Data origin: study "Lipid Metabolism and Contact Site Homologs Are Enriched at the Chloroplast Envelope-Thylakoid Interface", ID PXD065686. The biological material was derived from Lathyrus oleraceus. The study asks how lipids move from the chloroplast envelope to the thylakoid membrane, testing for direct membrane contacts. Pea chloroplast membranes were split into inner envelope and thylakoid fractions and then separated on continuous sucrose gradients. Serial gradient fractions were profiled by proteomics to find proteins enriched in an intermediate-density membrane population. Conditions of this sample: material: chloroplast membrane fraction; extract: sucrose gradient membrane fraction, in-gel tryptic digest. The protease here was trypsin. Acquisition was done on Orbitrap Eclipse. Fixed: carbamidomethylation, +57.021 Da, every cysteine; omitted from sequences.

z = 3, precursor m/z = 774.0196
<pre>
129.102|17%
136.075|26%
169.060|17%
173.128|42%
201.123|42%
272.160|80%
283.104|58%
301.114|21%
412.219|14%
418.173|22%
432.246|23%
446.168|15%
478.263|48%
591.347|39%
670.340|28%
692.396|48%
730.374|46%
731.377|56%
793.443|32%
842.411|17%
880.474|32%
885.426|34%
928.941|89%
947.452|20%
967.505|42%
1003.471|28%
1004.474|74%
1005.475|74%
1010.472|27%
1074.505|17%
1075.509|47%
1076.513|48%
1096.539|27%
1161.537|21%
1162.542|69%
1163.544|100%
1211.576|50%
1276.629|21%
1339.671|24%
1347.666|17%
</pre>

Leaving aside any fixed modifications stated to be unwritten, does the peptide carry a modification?
Negative.

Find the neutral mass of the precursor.
Computed: 2319.037 Da. Method: (m/z − 1.00728) × 3.

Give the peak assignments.
478.263 → y4
591.347 → y5
692.396 → y6
793.443 → y7
880.474 → y8
967.505 → y9
1211.576 → y11
1339.671 → y12
670.340 → y12^2+
885.426 → y16^2+
928.941 → y17^2+
1010.472 → y18^2+
301.114 → b3
169.060 → b2-H2O
283.104 → b3-H2O
446.168 → b4-H2O
136.075 → immonium Y

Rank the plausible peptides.
* EGNYSSDEVKDESSTTLTTTR [0.99]
Probable second peptide in the scan: SLALSAGSEPNSPTSK, 2+, precursor 773.39. Ions: b2 201.123, b3 272.160, y4 432.246, y7 730.374, y10 1003.471, y11 1074.505, y12 1161.537